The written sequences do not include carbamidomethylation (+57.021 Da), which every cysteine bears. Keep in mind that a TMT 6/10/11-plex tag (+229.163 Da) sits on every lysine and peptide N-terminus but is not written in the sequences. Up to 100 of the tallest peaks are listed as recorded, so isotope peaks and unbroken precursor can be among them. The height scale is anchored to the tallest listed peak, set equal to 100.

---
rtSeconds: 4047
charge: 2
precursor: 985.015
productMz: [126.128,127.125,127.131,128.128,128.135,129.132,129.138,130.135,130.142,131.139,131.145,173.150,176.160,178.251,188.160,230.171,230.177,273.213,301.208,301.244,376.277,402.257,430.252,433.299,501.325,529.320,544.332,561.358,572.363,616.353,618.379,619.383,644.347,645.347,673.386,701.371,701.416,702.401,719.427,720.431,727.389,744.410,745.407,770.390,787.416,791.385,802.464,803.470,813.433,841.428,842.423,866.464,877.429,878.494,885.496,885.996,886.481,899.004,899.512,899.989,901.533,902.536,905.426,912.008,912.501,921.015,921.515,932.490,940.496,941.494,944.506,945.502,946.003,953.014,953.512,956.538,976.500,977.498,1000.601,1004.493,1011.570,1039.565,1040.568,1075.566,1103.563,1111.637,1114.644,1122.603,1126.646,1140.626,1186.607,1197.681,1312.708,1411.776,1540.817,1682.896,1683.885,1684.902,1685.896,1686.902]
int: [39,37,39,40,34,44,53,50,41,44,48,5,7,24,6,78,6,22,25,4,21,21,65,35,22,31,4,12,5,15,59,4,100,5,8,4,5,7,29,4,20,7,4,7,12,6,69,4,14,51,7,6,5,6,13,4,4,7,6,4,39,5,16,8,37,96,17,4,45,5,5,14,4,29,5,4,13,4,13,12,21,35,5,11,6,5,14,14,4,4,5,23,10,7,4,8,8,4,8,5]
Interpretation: AEVDM[+15.9949]NVVM[+15.9949]TGQGK
Posterior probability: 99%
Elemental formula: C76[13C]8H143N19[15N]2O28S2; Monoisotopic mass: 1968.0062 Da; Share of listed intensity explained: 76%; Bond coverage: 13 of 13; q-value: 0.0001; Organism: Desulfitobacterium hafniense; Order not shown by the fragments: none
Fragment assignments: 376.277 -> y1 +K; 433.299 -> y2 +G; 561.358 -> y3 +Q; 618.379 -> y4 +G; 719.427 -> y5 +T; 866.464 -> y6 +M[+15.9949]; 770.390 -> y12^2+; 301.208 -> b1 +A; 430.252 -> b2 +E; 529.320 -> b3 +V; 644.347 -> b4 +D; 791.385 -> b5 +M[+15.9949]; 905.426 -> b6 +N; 1004.493 -> b7 +V; 1103.563 -> b8 +V; 544.332 -> y3-NH3; 701.416 -> y5-H2O; 702.401 -> y5-NH3; 802.464 -> y6-CH4SO; 901.533 -> y7-CH4SO; 1000.601 -> y8-CH4SO; 1114.644 -> y9-CH4SO; 727.389 -> b5-CH4SO; 841.428 -> b6-CH4SO; 940.496 -> b7-CH4SO; 1039.565 -> b8-CH4SO; 1186.607 -> b9-CH4SO; 273.213 -> a1; 402.257 -> a2; 501.325 -> a3; 616.353 -> a4; 877.429 -> a6; 1075.566 -> a8; 953.014 -> parent-CH4SO^2+; 976.500 -> parent-NH3^2+; 230.171 -> whole tag; 126.128 -> tag reporter; 127.125 -> tag reporter; 127.131 -> tag reporter; 128.128 -> tag reporter; 128.135 -> tag reporter; 129.132 -> tag reporter; 129.138 -> tag reporter; 130.135 -> tag reporter; 130.142 -> tag reporter; 131.139 -> tag reporter; 131.145 -> tag reporter; 619.383 -> y4 13C; 645.347 -> b4 13C; 720.431 -> y5 13C; 803.470 -> y6-CH4SO 13C; 902.536 -> y7-CH4SO 13C; 941.494 -> b7-CH4SO 13C; 953.512 -> parent-CH4SO^2+ 13C; 1040.568 -> b8-CH4SO 13C

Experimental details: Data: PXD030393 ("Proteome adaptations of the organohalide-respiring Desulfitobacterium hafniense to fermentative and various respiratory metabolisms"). Taxon: Desulfitobacterium hafniense DCB-2. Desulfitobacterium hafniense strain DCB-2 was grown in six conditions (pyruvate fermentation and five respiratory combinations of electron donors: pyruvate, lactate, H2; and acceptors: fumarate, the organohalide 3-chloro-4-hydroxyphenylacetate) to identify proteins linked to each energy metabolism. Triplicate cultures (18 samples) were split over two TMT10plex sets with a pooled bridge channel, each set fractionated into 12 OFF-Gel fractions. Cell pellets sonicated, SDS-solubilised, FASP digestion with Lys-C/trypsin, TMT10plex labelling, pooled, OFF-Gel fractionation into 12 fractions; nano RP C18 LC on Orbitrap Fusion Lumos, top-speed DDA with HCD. Recorded for this sample: strain: DCB-2; material: cells; extract: OFF-Gel peptide fraction; fraction: 01. The peptides come from proteins digested with trypsin. Mass spectrometer Orbitrap Fusion Lumos, fragmentation HCD.